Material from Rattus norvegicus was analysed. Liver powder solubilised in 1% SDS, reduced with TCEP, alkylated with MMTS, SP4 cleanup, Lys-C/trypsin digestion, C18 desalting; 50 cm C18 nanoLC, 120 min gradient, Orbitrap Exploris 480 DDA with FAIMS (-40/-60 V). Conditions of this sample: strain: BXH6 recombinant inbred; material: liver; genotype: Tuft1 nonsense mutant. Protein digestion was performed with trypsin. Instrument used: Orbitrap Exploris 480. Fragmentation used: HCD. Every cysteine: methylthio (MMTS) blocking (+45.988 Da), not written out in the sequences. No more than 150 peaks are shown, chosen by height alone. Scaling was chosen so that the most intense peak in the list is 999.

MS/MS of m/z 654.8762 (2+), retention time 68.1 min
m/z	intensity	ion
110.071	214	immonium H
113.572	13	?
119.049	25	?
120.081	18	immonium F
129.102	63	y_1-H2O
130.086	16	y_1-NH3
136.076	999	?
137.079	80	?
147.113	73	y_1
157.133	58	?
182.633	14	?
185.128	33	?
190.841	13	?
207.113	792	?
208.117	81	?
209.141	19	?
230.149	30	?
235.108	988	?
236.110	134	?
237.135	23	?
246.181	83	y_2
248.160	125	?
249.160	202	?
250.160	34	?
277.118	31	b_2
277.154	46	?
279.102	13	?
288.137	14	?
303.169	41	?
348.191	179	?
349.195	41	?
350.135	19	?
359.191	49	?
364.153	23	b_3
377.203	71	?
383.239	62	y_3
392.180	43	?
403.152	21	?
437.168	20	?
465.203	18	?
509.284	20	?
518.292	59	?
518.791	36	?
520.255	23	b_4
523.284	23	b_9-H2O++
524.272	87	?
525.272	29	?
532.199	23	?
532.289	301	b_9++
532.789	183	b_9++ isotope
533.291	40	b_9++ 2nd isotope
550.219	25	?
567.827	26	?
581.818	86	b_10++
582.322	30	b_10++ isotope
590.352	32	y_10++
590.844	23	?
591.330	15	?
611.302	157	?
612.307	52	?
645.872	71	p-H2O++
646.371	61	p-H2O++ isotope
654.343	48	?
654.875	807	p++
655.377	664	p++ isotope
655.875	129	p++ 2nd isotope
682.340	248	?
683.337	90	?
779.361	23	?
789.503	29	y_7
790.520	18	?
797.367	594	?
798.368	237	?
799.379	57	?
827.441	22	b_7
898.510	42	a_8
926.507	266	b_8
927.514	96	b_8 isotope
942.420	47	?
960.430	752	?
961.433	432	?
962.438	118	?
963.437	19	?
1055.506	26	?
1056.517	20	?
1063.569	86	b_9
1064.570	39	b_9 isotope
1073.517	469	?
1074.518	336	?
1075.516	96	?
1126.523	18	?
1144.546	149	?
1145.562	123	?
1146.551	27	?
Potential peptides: {"EFSRPPLVHVK": 0.99}
Mods: none
Matched intensity: 29%
Bonds covered: 8 of 10
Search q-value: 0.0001
Protein match: Sulfotransferase 1A1 (Sult1a1, P17988)
Location: 2-12
Measured neutral mass: 1307.738 Da
Likely also present: YALYDASFETK (2+), giving b_2 235.108, y_2 248.160, b_3 348.191, y_3 377.203, y_4 524.272, y_5 611.302, y_6 682.340, y_7 797.367, y_8 960.430, y_9 1073.517, y_10 1144.546